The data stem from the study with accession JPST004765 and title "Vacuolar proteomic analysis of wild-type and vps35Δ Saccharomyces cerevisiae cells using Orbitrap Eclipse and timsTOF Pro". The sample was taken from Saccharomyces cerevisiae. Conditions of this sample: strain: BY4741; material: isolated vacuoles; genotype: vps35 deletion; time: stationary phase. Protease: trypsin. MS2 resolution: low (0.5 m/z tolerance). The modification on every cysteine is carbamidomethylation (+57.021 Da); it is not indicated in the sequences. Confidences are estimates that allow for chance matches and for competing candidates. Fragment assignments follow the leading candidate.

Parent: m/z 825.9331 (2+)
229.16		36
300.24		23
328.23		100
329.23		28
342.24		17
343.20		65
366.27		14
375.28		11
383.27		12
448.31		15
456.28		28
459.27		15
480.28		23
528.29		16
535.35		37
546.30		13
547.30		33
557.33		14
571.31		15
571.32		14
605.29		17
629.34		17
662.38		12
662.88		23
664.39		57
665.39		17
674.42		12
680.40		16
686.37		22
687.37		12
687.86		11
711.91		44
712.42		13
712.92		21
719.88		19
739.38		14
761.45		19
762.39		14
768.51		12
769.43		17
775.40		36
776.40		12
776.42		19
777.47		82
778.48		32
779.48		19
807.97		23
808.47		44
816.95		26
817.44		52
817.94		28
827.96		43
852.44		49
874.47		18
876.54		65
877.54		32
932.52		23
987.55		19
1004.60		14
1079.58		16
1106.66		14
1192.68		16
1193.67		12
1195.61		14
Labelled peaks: [(448.31, "y4"), (535.35, "y5"), (664.39, "y6"), (777.47, "y7"), (876.54, "y8"), (1004.60, "y9"), (1192.68, "y11"), (662.38, "y12 2+"), (711.91, "y13 2+"), (769.43, "y14 2+"), (229.16, "b2"), (328.23, "b3"), (459.27, "b4"), (546.30, "b5"), (775.40, "b7"), (874.47, "b8"), (987.55, "b9"), (528.29, "b5-H2O"), (629.34, "b6-H2O"), (300.24, "a3"), (816.95, "prec-H2O 2+"), (665.39, "y6 isotope"), (776.40, "b7 isotope"), (778.48, "y7 isotope"), (877.54, "y8 isotope"), (1193.67, "y11 isotope")]
Hits:
- IDVMSTQVIESSITK - 0.99
PTMs: none | Neutral mass: 1649.852 Da